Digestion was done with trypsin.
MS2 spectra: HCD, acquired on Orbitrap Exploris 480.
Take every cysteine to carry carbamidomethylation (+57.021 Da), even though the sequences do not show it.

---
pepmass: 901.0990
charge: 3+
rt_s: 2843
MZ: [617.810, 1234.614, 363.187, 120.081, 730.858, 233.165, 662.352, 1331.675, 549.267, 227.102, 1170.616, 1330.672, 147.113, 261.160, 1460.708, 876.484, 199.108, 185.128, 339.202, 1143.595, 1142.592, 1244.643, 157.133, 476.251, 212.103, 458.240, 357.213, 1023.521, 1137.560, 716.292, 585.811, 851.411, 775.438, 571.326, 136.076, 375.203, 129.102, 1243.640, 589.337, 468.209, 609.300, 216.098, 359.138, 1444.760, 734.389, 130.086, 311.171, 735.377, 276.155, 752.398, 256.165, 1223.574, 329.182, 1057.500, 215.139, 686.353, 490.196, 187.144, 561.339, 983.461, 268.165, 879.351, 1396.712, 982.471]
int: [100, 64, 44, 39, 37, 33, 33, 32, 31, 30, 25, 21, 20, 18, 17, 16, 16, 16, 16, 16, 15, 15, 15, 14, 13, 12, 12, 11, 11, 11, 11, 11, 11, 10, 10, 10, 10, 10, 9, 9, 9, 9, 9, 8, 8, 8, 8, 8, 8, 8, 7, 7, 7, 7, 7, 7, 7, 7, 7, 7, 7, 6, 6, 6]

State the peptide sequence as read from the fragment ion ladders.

At charge 3+, a precursor m/z of 901.0990 gives a neutral mass of 2700.275 Da.

y fragments, read from the C-terminus, starting with one water and one proton (19.018):
y1 147.113: +128.095 = K
y2 276.155: +129.042 = E
y3 363.187: +87.032 = S
y4 549.267: +186.080 = W
y5 662.352: +113.085 = L/I
y6 775.438: +113.086 = L/I
y7 876.484: +101.046 = T
y8 1023.521: +147.037 = M(+15.99)
y9 1137.560: +114.039 = N
y10 1234.614: +97.054 = P
y12 1460.708: +226.094 = a gap that may be E + P (this step gives no order)
MH+ exceeds the last y ion by 1240.57, corresponding to an open gap

In the b series, reading runs from the N-terminus and begins at a proton (1.007):
b2 261.160: +260.153 = a gap that may be F + L/I (this step gives no order)
b3 375.203: +114.043 = N
b4 476.251: +101.048 = T
b5 589.337: +113.086 = L/I
b6 752.398: +163.061 = Y
b 1057.500: +305.102 = an open gap

Across the two ladders, b 1057.500 to the complement of y 1460.708: 184.08 = a gap that may be P + S (this step gives no order)

So far the sequence reads <260.153>NTLY<305.102><184.08><226.094>PNM(ox)TLLWSEK, with masses in place of the unread parts. Mass does not tell L from I, so L stands for either.

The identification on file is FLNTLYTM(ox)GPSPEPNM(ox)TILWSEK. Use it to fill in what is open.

- FL: calculated 260.152, observed 260.153
- TM(ox)G: calculated 305.105, observed 305.102
- PS: calculated 184.085, observed 184.08
- PE: calculated 226.095, observed 226.094
Whole peptide: calculated 2700.282 Da, measured 2700.275.

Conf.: 99%
Marked peaks:
120.081: imm(F)
129.102: y1-H2O
130.086: y1-NH3
136.076: imm(Y)
147.113: y1
187.144: internal TL-CO
199.108: internal PE-CO
212.103: internal PN
215.139: internal TL
216.098: internal NT
227.102: internal PE
233.165: a2
261.160: b2
276.155: y2
311.171: internal LNT-H2O
329.182: internal LNT
359.138: internal PNM(ox)
363.187: y3
375.203: b3
458.240: b4-H2O
476.251: b4
549.267: y4
561.339: a5
571.326: b5-H2O
585.811: y10-CH4SO++
589.337: b5
609.300: y10-NH3++
617.810: y10++
662.352: y5
686.353: internal PNM(ox)TIL
730.858: y12++
734.389: b6-H2O
735.377: b6-NH3
752.398: b6
775.438: y6
851.411: y15++
876.484: y7
982.471: b8-H2O
983.461: b8-NH3
1023.521: y8
1057.500: b9
1137.560: y9
1170.616: y10-CH4SO
1223.574: b11-H2O
1234.614: y10
1396.712: y12-CH4SO
1460.708: y12